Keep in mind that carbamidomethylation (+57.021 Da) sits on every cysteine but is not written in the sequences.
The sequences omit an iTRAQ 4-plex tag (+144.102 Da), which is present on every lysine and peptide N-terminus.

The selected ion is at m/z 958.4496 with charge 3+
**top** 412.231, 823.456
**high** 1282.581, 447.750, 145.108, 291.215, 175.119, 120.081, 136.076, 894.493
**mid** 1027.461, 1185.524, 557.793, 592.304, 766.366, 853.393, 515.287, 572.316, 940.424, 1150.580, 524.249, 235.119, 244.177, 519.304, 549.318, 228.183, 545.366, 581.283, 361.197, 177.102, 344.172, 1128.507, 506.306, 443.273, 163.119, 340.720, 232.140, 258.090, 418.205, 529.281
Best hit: KQYDAYGSAGFDPGTSSSGQGYWR
Probability: 99%
Modifications: only the fixed ones; Formula: C122[13C]6H181N33[15N]2O41; Calculated mass: 2872.3296 Da; Matched intensity: 72%; From protein: DnaJ homolog subfamily A member 3, mitochondrial (Dnaja3, Q99M87); Observed mass: 2872.327 Da
Peak assignments: immonium F at 120.081 | immonium Y at 136.076 | whole tag at 145.108 | y1 at 175.119 | y2-NH3 at 344.172 | y2 at 361.197 | b4 2+ at 412.231 | b5 2+ at 447.750 | b6 2+ at 529.281 | b2 at 545.366 | b7 2+ at 557.793 | y4 at 581.283 | b8-H2O 2+ at 592.304 | y6 at 766.366 | b4 at 823.456 | y7 at 853.393 | b5 at 894.493 | y8 at 940.424 | y9 at 1027.461 | y10 at 1128.507 | y11 at 1185.524 | y12 at 1282.581

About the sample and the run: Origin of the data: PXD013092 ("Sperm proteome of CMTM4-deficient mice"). The sample comes from Mus musculus. Conditions of this sample: material: sperm; itraq mix: Cmtm4 knockout and wild type. Digestion protease: trypsin. Spectrometer: Q Exactive.